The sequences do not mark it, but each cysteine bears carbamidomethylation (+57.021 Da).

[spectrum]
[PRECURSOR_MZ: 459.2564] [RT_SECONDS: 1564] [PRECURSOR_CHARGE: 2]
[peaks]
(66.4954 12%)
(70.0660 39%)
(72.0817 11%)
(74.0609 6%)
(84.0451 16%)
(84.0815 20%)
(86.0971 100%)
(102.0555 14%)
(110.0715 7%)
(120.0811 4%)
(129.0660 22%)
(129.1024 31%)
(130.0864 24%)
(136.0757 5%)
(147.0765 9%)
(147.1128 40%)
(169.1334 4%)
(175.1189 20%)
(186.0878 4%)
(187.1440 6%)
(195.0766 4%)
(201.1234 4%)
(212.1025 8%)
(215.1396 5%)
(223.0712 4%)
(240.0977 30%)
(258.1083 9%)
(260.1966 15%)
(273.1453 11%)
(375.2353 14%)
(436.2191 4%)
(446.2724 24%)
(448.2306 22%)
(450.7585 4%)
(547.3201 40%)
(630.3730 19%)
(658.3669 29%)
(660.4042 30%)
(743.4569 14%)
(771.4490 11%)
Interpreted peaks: immonium L/I (86.0971), y5 (547.3201), b2-H2O (240.0977), y6 (660.4042), y4 (446.2724), y1 (175.1189), immonium E-H2O (84.0451), a1 (102.0555), y3 (375.2353), b2 (258.1083), immonium T (74.0609), int. LT-CO (187.1440), int. LT (215.1396), int. SI (201.1234)
Top hit: EQLTASIR (99%)
Calculated monoisotopic mass: 916.4978 Da; Explained intensity: 46%; Protein's organism: Myxococcus xanthus; Observed mass: 916.498 Da

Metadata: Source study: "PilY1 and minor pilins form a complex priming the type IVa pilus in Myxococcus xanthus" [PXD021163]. Source organism: Myxococcus xanthus DK 1622. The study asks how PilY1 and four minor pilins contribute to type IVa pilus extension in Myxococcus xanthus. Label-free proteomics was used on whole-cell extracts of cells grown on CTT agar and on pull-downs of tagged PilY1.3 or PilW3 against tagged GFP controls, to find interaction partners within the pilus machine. Experimental condition: strain: DK1622 derivative. The digestion used trypsin. Acquisition instrument: Q Exactive.